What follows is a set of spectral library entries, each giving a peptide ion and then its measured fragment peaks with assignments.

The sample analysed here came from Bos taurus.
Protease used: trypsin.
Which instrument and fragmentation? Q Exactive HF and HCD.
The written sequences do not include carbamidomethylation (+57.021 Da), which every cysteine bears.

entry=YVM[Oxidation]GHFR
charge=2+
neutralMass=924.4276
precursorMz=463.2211
mz | Height | ion
147.11 | 192 | 
155.08 | 118 | 
175.12 | 585 | y1
177.10 | 87 | 
188.07 | 75 | 
197.13 | 89 | 
199.18 | 117 | 
201.12 | 110 | 
205.10 | 107 | 
215.14 | 80 | 
216.99 | 335 | 
226.12 | 79 | 
233.10 | 101 | 
235.12 | 109 | 
235.14 | 743 | a2
240.13 | 77 | 
244.17 | 127 | 
248.07 | 125 | 
251.15 | 83 | 
258.14 | 86 | 
259.09 | 69 | 
263.14 | 190 | b2
275.59 | 95 | 
287.08 | 195 | 
290.59 | 91 | 
303.22 | 68 | 
304.12 | 132 | 
304.16 | 75 | 
305.09 | 150 | 
313.15 | 77 | 
313.24 | 76 | 
329.17 | 94 | 
332.16 | 113 | y5++
341.23 | 257 | 
352.63 | 111 | 
381.69 | 72 | y6++
414.24 | 82 | 
417.25 | 331 | 
418.74 | 106 | 
442.28 | 101 | 
459.24 | 73 | y3
470.27 | 999 | 
488.28 | 97 | 
511.29 | 122 | 
516.27 | 348 | y4
546.30 | 255 | 
555.36 | 119 | 
572.28 | 73 | 
583.36 | 324 | 
599.31 | 600 | y5-CH4SO
602.36 | 149 | 
657.33 | 75 | 
658.35 | 106 | 
663.30 | 372 | y5
675.34 | 337 | 
698.37 | 69 | y6-CH4SO
712.40 | 166 | 
739.42 | 75 | 
752.39 | 77 | 
786.37 | 133 | 
787.36 | 85 | 
804.38 | 188 | 
809.42 | 96 | 
836.47 | 627 | 
$$$$
How sure: 0.99